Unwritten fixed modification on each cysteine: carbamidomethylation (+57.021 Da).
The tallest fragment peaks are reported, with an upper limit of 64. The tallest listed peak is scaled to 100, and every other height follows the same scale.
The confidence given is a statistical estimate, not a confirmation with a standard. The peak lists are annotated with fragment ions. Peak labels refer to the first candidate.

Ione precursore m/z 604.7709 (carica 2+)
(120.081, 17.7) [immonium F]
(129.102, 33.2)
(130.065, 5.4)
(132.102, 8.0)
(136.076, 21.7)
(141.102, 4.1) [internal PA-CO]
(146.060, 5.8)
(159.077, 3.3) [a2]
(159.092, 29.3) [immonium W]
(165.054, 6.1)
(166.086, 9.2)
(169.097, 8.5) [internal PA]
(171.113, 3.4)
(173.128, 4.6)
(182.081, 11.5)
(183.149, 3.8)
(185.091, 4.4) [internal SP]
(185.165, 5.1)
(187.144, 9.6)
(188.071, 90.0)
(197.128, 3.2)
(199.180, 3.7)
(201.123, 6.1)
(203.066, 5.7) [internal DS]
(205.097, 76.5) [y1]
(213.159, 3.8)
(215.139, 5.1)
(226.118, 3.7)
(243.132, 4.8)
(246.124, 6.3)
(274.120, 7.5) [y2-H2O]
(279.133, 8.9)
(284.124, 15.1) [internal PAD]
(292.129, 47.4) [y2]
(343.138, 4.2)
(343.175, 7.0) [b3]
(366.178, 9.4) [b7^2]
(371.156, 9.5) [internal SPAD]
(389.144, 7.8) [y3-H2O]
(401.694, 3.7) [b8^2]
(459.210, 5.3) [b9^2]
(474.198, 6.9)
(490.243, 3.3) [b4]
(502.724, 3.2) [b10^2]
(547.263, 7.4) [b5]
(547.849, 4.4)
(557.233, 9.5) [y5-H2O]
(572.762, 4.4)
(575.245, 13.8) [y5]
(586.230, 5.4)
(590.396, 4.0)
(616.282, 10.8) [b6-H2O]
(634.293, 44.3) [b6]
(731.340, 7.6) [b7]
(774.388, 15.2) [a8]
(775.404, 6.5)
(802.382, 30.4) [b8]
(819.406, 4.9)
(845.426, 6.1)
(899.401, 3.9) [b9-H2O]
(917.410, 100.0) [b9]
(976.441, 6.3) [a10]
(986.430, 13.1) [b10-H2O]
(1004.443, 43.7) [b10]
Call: ADRFGSPADSW
Reliability: 0.99
Modifications: none; Molecular formula: C53H73N15O18; Explained intensity: 65%; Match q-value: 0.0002; Protein's organism: Homo sapiens

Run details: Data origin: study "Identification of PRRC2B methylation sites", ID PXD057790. Sample: Homo sapiens. Digestion enzyme: chymotrypsin. Setup: Q Exactive, HCD.